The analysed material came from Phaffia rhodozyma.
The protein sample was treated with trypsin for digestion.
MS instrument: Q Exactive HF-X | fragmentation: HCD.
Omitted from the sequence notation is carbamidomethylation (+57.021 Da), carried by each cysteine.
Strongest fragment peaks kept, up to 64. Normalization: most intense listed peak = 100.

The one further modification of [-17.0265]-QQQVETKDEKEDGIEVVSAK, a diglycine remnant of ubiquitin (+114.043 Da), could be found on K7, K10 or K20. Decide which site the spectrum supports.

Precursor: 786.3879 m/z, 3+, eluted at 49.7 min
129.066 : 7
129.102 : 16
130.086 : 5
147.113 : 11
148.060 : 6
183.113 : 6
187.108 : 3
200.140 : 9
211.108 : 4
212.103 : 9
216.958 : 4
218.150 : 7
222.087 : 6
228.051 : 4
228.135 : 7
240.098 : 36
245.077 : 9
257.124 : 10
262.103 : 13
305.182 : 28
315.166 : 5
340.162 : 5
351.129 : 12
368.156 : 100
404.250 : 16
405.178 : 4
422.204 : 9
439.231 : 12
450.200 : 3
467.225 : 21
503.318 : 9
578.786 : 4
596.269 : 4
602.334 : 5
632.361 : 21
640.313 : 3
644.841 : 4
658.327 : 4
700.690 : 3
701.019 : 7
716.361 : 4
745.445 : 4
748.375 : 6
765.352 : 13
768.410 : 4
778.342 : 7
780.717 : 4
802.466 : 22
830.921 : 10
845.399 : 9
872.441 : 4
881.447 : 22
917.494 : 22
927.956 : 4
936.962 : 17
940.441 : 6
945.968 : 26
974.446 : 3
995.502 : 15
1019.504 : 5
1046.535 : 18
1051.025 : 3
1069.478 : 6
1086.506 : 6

Take y11(2+) at 644.841, b8 at 940.441 and b9 at 1069.478: this evidence fits K10 and not K7. A modification at K10 accounts for y3 at 305.182, y8 at 802.466 and y9 at 917.494, whereas one at K20 does not. The site is K10: [-17.0265]-QQQVETKDEK[+114.0429]EDGIEVVSAK.

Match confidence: high
Annotation: [(147.113, "y1"), (218.150, "y2"), (305.182, "y3"), (404.250, "y4"), (503.318, "y5"), (632.361, "y6"), (745.445, "y7"), (802.466, "y8"), (917.494, "y9"), (1046.535, "y10"), (644.841, "y11(2+)"), (830.921, "y14(2+)"), (881.447, "y15(2+)"), (945.968, "y16(2+)"), (995.502, "y17(2+)"), (240.098, "b2"), (368.156, "b3"), (467.225, "b4"), (596.269, "b5"), (940.441, "b8"), (1069.478, "b9"), (778.342, "b12(2+)"), (129.102, "y1-18"), (130.086, "y1-17"), (200.140, "y2-18"), (872.441, "y15-18(2+)"), (936.962, "y16-18(2+)"), (1051.025, "y18-17(2+)"), (222.087, "b2-18"), (351.129, "b3-17"), (450.200, "b4-17"), (212.103, "a2"), (340.162, "a3"), (439.231, "a4"), (780.717, "prec-17(3+)"), (187.108, "internal-VS"), (228.135, "internal-QV"), (245.077, "internal-DE"), (257.124, "internal-QQ")]